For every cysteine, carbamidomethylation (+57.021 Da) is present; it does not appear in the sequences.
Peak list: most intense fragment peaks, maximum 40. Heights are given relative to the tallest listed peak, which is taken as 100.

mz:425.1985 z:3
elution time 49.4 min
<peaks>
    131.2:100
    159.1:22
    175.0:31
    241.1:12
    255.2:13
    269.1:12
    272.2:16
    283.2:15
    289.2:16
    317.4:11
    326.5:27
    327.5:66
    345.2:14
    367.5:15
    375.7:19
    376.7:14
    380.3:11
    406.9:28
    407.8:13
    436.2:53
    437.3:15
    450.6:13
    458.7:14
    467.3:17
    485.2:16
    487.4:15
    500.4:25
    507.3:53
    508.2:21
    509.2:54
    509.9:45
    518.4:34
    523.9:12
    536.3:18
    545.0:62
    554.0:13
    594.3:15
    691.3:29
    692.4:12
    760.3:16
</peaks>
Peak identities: a2 = 131.2, b2 = 159.1, y1 = 175.0, y2-NH3 = 272.2, b5-H2O++ = 283.2, y2 = 289.2, y3 = 436.2, y3 isotope = 437.3, y8-H3PO4++ = 458.7, b5-H3PO4 = 485.2, y4 = 507.3, y4 isotope = 508.2, y10-H3PO4++ = 545.0, y5 = 594.3, y6 = 691.3, y6 isotope = 692.4, y7-H3PO4 = 760.3
First choice: SATRS[+79.9663]PSAFNR
Estimated confidence: fairly high, 90%
Other contenders: SAT[+79.9663]RSPSAFNR [very low, 5%]
Localization is not certain.
Modifications: phosphorylation on S5; Formula: C49H81N18O20P; Theoretical neutral mass: 1272.5612 Da; Protein match: Trehalose synthase complex regulatory subunit TSL1 (TSL1, P38427); Protein positions: 73-83; Organism: Saccharomyces cerevisiae; Order not fixed by the main ion series: S1-A2, T3-S5

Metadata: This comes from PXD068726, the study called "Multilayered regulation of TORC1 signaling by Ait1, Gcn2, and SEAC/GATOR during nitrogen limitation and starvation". The sample was prepared from Saccharomyces cerevisiae. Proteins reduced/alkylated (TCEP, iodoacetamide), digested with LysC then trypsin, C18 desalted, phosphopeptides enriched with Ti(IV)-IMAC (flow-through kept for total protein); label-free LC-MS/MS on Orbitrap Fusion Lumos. The protein sample was treated with trypsin for digestion. Instrument for these spectra: Orbitrap Fusion Lumos. Fragment m/z values are accurate only to about 0.5.